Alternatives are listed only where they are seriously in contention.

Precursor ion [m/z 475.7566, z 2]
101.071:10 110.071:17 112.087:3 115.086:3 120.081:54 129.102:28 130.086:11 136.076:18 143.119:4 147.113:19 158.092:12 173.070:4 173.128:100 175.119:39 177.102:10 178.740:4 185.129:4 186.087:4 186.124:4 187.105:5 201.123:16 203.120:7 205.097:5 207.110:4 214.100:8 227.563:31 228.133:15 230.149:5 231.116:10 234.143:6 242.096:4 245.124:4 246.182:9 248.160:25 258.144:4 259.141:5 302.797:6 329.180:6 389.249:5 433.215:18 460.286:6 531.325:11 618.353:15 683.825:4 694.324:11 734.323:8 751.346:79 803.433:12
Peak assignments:
- y1 +R, 175.12
- y3 +LT, 389.25
- y4 +A, 460.29
- y5 +A, 531.33
- y6 +S, 618.35
- y8 +GQ, 803.43
- b2 +FG, 205.10
- y1-NH3, 158.09
- y2-NH3, 259.14
- a2, 177.10
- imm. Q, 101.07
- imm. R-NH3, 112.09
- imm. F, 120.08
Sequence: FGQSAALTR (very strong, 99%)
Modified residues: none; Elemental formula: C41H67N13O13; Monoisotopic mass: 949.4981 Da; Bonds covered: 7 of 8; Source protein: Zinc finger protein 316 (ZNF316, A6NFI3); Organism: Homo sapiens; Measured neutral mass: 949.499 Da; Order not shown by the fragments: L7-T8

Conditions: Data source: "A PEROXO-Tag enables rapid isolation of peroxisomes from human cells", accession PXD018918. The sample originates from Homo sapiens. Proteins were proteolysed with trypsin. Which instrument? Q Exactive HF-X.